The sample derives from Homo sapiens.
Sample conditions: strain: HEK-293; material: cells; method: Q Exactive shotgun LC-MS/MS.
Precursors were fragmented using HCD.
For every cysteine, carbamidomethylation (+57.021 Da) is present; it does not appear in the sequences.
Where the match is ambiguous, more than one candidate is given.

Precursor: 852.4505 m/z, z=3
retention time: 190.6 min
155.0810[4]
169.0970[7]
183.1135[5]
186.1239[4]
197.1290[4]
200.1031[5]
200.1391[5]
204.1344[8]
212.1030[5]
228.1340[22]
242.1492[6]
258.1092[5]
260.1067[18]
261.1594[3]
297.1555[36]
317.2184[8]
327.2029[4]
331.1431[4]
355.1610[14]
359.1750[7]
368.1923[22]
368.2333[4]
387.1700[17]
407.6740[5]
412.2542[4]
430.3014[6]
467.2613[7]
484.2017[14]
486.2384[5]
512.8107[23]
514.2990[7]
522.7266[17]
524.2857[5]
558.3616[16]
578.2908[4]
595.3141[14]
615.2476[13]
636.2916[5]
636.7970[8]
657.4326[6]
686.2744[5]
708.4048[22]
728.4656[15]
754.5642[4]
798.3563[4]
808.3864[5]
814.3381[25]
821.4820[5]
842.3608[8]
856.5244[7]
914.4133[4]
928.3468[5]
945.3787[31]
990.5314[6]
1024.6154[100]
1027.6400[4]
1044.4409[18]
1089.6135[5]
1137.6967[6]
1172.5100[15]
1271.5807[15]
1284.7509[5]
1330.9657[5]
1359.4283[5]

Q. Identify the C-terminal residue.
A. Residue: lysine (K).

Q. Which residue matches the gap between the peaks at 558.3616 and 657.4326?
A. Delta = 99.0710; match: valine (V) (residue mass 99.0684).

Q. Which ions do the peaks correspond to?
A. y2 at 204.1344 | y3 at 317.2184 | y4 at 430.3014 | y6 at 558.3616 | y7 at 657.4326 | y8 at 728.4656 | y9 at 856.5244 | y11 at 1024.6154 | y11^2 at 512.8107 | y12 at 1137.6967 | b2 at 260.1067 | b3 at 331.1431 | b7 at 814.3381 | b8 at 945.3787 | b9 at 1044.4409 | b10 at 1172.5100 | b11 at 1271.5807 | y2-H2O at 186.1239 | b8-NH3 at 928.3468 | internal-AP at 169.0970 | internal-QA at 200.1031 | internal-VQ-CO at 200.1391 | internal-VQ at 228.1340 | internal-GAI at 242.1492 | internal-EQ at 258.1092 | internal-FI at 261.1594 | internal-QAP at 297.1555 | internal-VQV at 327.2029 | internal-PEQ at 355.1610 | internal-MVQ at 359.1750 | internal-PAQA at 368.1923 | internal-PAQAV at 467.2613 | internal-PEQE at 484.2017 | internal-PAQAVG at 524.2857 | internal-PEQEM at 615.2476

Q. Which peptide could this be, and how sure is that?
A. MQAPEQEMVQVFIPAQAVGAIIGK
Probability: 99%

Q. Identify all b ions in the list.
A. b2, b3, b7, b8, b9, b10 and b11.

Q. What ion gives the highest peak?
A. Peak at m/z 1024.6154, assigned y11: the last 11 residues (PAQAVGAIIGK), charge 1+.

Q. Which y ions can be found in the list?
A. y2, y3, y4, y6, y7, y8, y9, y11 and y12.